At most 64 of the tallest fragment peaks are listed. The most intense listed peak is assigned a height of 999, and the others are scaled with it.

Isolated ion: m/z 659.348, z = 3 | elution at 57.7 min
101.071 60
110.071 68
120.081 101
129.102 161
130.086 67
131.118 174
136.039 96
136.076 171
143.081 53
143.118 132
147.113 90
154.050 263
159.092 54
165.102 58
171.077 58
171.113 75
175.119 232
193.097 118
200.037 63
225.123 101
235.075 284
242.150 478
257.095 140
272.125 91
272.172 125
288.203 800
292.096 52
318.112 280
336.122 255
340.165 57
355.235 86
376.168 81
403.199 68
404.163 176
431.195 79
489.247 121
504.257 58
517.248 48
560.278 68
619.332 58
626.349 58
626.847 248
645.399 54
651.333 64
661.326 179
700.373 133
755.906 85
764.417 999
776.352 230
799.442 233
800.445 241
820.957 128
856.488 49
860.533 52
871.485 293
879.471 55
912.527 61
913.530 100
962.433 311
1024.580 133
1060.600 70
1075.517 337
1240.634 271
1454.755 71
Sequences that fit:
- SM[Oxidation]TLPSYRPAPLVSGDLR (90%)
Modified residues: oxidation on M2 | Chemical formula: C86H142N24O27S | Explained intensity: 40% | Cleavages seen: 7 of 17 | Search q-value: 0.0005 | From protein: Rab11 family-interacting protein 1 (RAB11FIP1, Q6WKZ4) | Measured neutral mass: 1975.022 Da
Peak identities:
764.417: y14 2+
288.203: y2
871.485: y16 2+
235.075: b2
318.112: b3-H2O
336.122: b3
175.119: y1
136.076: imm Y
1024.580: y10
820.957: y15 2+
272.125: b3-CH4SO
755.906: y14-NH3 2+
431.195: b4-H2O
171.077: b2-CH4SO
504.257: internal-PSYR
856.488: y8

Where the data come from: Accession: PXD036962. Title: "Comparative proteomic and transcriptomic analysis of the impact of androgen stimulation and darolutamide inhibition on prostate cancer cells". Organism of origin: Homo sapiens. Androgen-sensitive VCaP prostate cancer cells were stimulated with the synthetic androgen R1881 and treated with the AR antagonist darolutamide, and profiled by label-free proteomics at two time points. The study compares protein responses with transcript responses to androgen stimulation and AR inhibition. The sample: strain: VCaP; material: prostate cancer cell line. Digest: trypsin. Data were collected with HCD fragmentation on Q Exactive Plus.